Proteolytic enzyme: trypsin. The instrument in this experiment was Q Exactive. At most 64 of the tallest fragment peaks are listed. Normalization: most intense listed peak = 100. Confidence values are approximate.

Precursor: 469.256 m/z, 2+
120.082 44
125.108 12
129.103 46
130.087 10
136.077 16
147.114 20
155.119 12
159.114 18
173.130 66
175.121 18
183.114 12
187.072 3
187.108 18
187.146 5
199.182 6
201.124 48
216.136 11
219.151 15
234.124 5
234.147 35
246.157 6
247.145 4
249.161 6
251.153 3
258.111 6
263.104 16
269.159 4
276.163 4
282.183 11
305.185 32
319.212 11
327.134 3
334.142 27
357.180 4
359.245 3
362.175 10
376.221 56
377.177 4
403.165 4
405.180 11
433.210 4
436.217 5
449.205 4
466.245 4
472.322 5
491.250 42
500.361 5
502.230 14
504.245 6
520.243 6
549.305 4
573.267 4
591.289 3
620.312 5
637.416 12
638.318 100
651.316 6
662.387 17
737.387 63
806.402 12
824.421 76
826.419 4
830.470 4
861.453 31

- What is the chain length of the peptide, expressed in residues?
  It contains 9 residues.

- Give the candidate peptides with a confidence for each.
  1) LSVFDAASK	0.99

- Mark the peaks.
  - 120.082: immonium F
- 129.103: y(1)-H2O
- 130.087: y(1)-NH3
- 147.114: y(1)
- 159.114: SV-CO internal
- 173.130: a(2)
- 183.114: b(2)-H2O
- 187.072: DA internal
- 187.108: SV internal
- 201.124: b(2)
- 216.136: y(2)-H2O
- 219.151: VF-CO internal
- 234.147: y(2)
- 247.145: VF internal
- 258.111: DAA internal
- 263.104: FD internal
- 282.183: b(3)-H2O
- 305.185: y(3)
- 334.142: FDA internal
- 362.175: VFD internal
- 376.221: y(4)
- 405.180: FDAA internal
- 433.210: VFDA internal
- 449.205: SVFD internal
- 491.250: y(5)
- 620.312: y(6)-H2O
- 638.318: y(6)
- 737.387: y(7)
- 806.402: y(8)-H2O
- 824.421: y(8)